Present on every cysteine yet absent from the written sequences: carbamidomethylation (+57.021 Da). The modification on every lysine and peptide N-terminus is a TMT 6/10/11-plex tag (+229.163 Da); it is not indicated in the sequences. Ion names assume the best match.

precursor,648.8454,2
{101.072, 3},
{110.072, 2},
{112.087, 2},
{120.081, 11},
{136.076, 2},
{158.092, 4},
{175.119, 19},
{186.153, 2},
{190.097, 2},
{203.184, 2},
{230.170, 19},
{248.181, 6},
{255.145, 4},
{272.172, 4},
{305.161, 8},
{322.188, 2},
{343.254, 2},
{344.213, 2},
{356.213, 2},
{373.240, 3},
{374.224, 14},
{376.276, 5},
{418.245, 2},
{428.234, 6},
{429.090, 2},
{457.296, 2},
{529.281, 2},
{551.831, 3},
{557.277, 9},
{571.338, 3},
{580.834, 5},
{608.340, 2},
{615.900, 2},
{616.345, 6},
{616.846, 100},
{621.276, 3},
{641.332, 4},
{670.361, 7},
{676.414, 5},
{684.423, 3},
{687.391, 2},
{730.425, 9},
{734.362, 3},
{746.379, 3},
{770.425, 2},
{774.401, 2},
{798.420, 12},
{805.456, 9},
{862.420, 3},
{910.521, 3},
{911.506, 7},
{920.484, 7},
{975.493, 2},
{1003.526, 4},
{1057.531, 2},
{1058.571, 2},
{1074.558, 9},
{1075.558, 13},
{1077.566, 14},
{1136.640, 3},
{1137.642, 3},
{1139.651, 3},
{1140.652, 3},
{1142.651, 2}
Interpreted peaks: precursor-CH4SO++ (616.846), tag ion (230.170), y1+ (175.119), b5-CH4SO+ (798.420), imm(F) (120.081), y6+ (805.456), b3-CH4SO+ (557.277), y2-NH3+ (305.161), y7+ (920.484), b6-CH4SO+ (911.506), b4-CH4SO+ (670.361), b2-CH4SO+ (428.234), y5+ (676.414), y1-NH3+ (158.092), b5+ (862.420), b3+ (621.276), imm(Q) (101.072), b4+ (734.362), imm(R-NH3) (112.087), b7-CH4SO+ (1058.571), y2+ (322.188), y3-NH3+ (418.245)
Suggested sequence: M[+15.9949]DELQLFR (confidence 0.99)
Modifications: oxidation on M1 | Precursor error: +1.2 ppm | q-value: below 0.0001 | Protein's organism: Rattus norvegicus | Measured neutral mass: 1295.676 Da | Order not fixed by the main ion series: none

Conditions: Species sampled: Rattus norvegicus. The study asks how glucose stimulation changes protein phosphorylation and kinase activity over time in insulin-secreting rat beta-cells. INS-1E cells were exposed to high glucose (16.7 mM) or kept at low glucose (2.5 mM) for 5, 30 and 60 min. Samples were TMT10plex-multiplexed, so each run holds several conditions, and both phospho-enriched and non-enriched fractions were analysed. The sample: strain: INS-1E; material: cell lysate; medium: Krebs-Ringer bicarbonate HEPES buffer; multiplexed conditions: high glucose 16.7 mM and low glucose 2.5 mM at 5, 30 and 60 min. Peptides were produced with trypsin as the protease. The mass spectrometer was LTQ Orbitrap Elite.